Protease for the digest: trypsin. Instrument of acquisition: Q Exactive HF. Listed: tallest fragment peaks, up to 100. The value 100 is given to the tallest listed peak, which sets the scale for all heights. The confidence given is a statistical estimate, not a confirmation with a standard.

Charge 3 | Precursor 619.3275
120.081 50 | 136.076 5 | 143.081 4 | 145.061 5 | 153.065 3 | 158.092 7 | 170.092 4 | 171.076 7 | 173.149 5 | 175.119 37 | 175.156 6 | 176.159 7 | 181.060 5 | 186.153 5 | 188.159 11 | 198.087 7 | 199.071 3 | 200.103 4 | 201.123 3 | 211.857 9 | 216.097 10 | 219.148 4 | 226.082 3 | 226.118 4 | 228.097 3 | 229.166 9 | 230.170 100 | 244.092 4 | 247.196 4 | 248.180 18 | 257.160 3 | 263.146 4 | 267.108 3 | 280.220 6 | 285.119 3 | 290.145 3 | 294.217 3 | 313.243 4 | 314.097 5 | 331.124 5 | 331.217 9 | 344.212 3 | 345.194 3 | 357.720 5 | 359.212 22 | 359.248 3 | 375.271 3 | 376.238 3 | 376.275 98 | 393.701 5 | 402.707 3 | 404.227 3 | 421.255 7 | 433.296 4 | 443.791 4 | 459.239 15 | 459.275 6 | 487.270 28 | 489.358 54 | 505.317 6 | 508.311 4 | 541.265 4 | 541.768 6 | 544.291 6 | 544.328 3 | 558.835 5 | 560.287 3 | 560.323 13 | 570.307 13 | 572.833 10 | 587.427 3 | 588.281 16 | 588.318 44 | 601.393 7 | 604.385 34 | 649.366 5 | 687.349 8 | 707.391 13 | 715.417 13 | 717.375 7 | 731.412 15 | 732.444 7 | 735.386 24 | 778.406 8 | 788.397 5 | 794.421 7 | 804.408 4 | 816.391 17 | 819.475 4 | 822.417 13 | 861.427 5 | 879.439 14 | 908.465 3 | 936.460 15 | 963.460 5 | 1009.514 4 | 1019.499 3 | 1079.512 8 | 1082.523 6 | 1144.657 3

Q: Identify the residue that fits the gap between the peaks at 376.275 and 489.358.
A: Between the peaks lies a gap of 113.083, matching leucine or isoleucine (L/I), for which the residue mass is 113.084.

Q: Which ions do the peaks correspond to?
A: 376.275 (y1 +K[+229.1629]), 489.358 (y2 +I), 604.385 (y3 +D), 732.444 (y4 +Q), 819.475 (y5 +S), 359.212 (b1 +[+229.1629]-E), 487.270 (b2 +Q), 588.318 (b3 +T), 735.386 (b4 +F), 822.417 (b5 +S), 879.439 (b6 +G), 936.460 (b7 +G), 359.248 (y1-NH3), 715.417 (y4-NH3), 357.720 (y4-H2O++), 570.307 (b3-H2O), 717.375 (b4-H2O), 804.408 (b5-H2O), 861.427 (b6-H2O), 1019.499 (b8-H2O), 331.217 (a1), 459.275 (a2), 560.323 (a3), 707.391 (a4), 794.421 (a5), 908.465 (a7), 145.061 (internal SG), 198.087 (internal SQ-H2O), 216.097 (internal SQ), 244.092 (internal QD), 331.124 (internal SQD), 120.081 (F immonium), 230.170 (whole tag)

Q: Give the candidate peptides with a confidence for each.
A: [+229.1629]-EQTFSGGTSQDIK[+229.1629] [good, 90%]

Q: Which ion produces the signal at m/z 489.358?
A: The peak at m/z 489.358 is assigned to y2, which represents the last 2 residues (IK), charge 1+.

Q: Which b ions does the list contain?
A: b1, b2, b3, b4, b5, b6 and b7.

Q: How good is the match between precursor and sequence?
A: The expected m/z is 619.3316, making the error -6.6 ppm.

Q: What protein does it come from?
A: Thyroid hormone receptor-associated protein 3 (Thrap3, Q569Z6), residues 203 to 215.